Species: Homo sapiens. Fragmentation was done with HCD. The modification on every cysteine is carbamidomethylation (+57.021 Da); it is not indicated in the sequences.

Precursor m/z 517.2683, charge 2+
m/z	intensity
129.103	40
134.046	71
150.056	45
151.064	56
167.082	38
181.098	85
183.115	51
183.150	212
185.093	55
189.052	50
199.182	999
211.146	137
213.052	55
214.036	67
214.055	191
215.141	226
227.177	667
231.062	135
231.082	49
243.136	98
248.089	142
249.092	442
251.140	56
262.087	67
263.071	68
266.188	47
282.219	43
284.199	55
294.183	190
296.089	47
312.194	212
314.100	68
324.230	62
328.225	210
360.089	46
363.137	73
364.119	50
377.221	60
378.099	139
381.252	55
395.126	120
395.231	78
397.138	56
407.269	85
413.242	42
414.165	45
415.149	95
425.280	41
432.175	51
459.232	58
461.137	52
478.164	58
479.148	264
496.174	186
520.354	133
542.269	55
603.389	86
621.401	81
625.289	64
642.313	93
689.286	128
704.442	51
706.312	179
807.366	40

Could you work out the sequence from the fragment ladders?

Precursor neutral mass is 1032.522 Da (m/z 517.2683, charge state 2+).

With water plus a proton (19.018) as the starting point, the y ladder from the C-terminus reads:
y1 134.046: +115.028 = D
y2 248.089: +114.043 = N
y3 395.126: +147.037 = M(+15.99)
y4 496.174: +101.048 = T
y6 706.312: +210.138 = a gap, perhaps L/I + P
y7 807.366: +101.054 = T
From the last y ion up to MH+: 226.16 = maybe L/I + L/I

Series: b; read from: N-terminus; start: a proton (1.007):
b2 227.177: +226.170 = maybe L/I + L/I
b3 328.225: +101.048 = T
b4 425.280: +97.055 = P

Given the precursor mass, the b ion at 425.280 and the y ion at 496.174 break bonds that are 113.08 apart: L/I

So far the sequence reads <gap 226.170>TPLTM(+15.99)ND, with masses in place of the unread parts. L stands for leucine or isoleucine, which have the same mass.

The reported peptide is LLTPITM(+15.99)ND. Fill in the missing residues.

226.170 Da is LL, whose residues add up to 226.168.
The whole peptide comes to 1032.516 Da, against 1032.522 measured.

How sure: high, 99%
Fragment annotation: 199.182 a2, 227.177 b2, 249.092 int. TM(+15.99), 479.148 y4-NH3, 215.141 int. LT, 183.150 int. PI-CO, 312.194 int. LTP, 328.225 b3, 294.183 int. LTP-H2O, 496.174 y4, 706.312 y6, 248.089 y2, 378.099 y3-NH3, 211.146 int. PI, 231.062 y2-NH3, 520.354 b5-H2O, 689.286 y6-NH3, 395.126 y3, 642.313 y6-CH4SO, 407.269 b4-H2O, 621.401 b6-H2O, 363.137 int. TM(+15.99)N, 134.046 y1, 262.087 int. M(+15.99)N, 459.232 int. PITM(+15.99), 478.164 y4-H2O, 432.175 y4-CH4SO, 231.082 int. TM(+15.99)-H2O, 413.242 int. TPIT, 425.280 b4, 807.366 y7